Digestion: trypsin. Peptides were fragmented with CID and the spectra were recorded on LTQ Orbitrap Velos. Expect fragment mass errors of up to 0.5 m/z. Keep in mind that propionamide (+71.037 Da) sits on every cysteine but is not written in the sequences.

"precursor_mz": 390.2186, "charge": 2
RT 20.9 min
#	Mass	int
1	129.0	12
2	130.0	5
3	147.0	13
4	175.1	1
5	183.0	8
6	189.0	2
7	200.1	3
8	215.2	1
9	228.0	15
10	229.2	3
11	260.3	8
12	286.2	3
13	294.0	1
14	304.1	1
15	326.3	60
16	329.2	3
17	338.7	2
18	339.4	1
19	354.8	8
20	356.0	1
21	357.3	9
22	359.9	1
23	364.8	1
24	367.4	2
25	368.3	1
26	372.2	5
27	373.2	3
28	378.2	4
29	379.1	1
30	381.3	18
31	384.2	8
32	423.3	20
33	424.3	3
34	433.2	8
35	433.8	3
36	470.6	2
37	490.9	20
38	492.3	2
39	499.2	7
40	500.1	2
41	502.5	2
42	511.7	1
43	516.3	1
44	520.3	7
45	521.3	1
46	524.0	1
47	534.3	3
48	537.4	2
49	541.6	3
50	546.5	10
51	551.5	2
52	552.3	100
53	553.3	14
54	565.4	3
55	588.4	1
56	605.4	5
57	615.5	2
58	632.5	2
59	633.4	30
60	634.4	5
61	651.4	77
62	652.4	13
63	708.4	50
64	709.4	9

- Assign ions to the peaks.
  m/z 147.0: y1
m/z 260.3: y2
m/z 423.3: y3
m/z 552.3: y4
m/z 651.4: y5
m/z 326.3: y5(2+)
m/z 708.4: y6
m/z 354.8: y6(2+)
m/z 129.0: b2
m/z 228.0: b3
m/z 357.3: b4
m/z 520.3: b5
m/z 633.4: b6
m/z 534.3: y4-H2O
m/z 615.5: b6-H2O
m/z 329.2: a4
m/z 605.4: a6
m/z 381.3: p-H2O(2+)
m/z 424.3: y3 M+1
m/z 521.3: b5 M+1
m/z 553.3: y4 M+1
m/z 652.4: y5 M+1
m/z 709.4: y6 M+1

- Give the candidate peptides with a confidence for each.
  AGVEYIK, probability 0.99

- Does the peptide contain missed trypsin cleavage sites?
  No.

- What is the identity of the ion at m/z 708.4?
  The ion y6 accounts for m/z 708.4: the last 6 residues (GVEYIK), charge 1+.